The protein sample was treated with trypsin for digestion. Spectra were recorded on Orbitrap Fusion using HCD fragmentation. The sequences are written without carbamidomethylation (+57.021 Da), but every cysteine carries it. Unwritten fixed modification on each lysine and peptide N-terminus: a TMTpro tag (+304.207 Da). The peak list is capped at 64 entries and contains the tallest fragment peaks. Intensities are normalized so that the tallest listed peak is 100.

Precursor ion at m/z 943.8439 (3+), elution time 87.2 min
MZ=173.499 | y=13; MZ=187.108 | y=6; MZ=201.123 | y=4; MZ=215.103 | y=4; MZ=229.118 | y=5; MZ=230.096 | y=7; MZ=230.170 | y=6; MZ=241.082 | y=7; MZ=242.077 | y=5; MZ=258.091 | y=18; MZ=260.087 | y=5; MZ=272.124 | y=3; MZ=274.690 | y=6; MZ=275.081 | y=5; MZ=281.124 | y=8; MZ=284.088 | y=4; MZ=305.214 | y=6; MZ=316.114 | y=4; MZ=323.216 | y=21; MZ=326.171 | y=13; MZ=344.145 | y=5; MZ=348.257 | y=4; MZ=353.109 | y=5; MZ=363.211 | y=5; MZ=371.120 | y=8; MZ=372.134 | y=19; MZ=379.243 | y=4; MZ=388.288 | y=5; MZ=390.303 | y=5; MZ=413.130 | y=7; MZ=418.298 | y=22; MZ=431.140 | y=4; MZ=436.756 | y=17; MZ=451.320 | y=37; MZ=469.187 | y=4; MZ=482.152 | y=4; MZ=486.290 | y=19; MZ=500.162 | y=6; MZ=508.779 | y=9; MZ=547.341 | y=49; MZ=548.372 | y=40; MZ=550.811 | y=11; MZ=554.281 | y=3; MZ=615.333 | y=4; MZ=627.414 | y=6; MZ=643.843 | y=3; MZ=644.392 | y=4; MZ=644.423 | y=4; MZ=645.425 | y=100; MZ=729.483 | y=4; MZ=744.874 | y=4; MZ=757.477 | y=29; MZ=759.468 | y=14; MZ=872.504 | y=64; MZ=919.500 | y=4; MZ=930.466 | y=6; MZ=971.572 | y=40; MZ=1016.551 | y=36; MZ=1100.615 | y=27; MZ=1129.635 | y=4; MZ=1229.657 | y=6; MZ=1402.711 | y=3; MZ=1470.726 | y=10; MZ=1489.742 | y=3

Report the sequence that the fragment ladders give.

Precursor at m/z 943.8439 and 3+, hence neutral mass 2828.510 Da.

With water plus a proton (19.018) as the starting point, the y ladder from the C-terminus reads:
y1 451.320: +432.302 = K(+304.21)
y2 548.372: +97.052 = P
y3 645.425: +97.053 = P
y4 759.468: +114.043 = N
y5 919.500: +160.032 = C(+57.02)
y6 1016.551: +97.051 = P
y7 1129.635: +113.084 = L/I
Interval from the last y ion to the full peptide (MH+): 1699.88 = a gap of unknown composition

The b-ion series, read from the N-terminus, with a start of 1.007 (one proton):
b1 418.298: +417.291 = L/I with the terminal +304.21
b2 547.341: +129.043 = E
b3 644.392: +97.051 = P
b4 757.477: +113.085 = L/I
b5 872.504: +115.027 = D
b6 971.572: +99.068 = V
b7 1100.615: +129.043 = E
b8 1229.657: +129.042 = E

Given the precursor mass, the b ion at 1229.657 and the y ion at 1129.635 break bonds that are 471.23 apart: a gap of unknown composition

So far the sequence reads LEPLDVEE[471.23 Da]LPCNPPK, with masses in place of the unread parts. Read L as L or I.

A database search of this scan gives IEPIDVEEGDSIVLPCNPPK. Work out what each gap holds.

471.23 = GDSIV (calculated 471.233)
Whole peptide: calculated 2828.513 Da, measured 2828.510.

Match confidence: 0.99
Assigned peaks: 451.320 [y1 +K]; 548.372 [y2 +P]; 274.690 [y2++]; 645.425 [y3 +P]; 323.216 [y3++]; 759.468 [y4 +N]; 919.500 [y5 +C]; 1016.551 [y6 +P]; 508.779 [y6++]; 1129.635 [y7 +L]; 418.298 [b1 +I]; 547.341 [b2 +E]; 644.392 [b3 +P]; 757.477 [b4 +I]; 872.504 [b5 +D]; 971.572 [b6 +V]; 1100.615 [b7 +E]; 1229.657 [b8 +E]; 627.414 [y3-H2O]; 1470.726 [b11-H2O]; 390.303 [a1]; 729.483 [a4]; 187.108 [int DV-CO]; 201.123 [int SI]; 215.103 [int DV]; 229.118 [int ID]; 230.096 [int PC-CO]; 242.077 [int GDS-H2O]; 258.091 [int PC]; 260.087 [int GDS]; 275.081 [int CN]; 316.114 [int EEG]; 326.171 [int PID]; 344.145 [int DVE]; 372.134 [int PCN]; 431.140 [int EEGD]; 469.187 [int PCNP]; 554.281 [int PIDVE]; 305.214 [cleaved tag]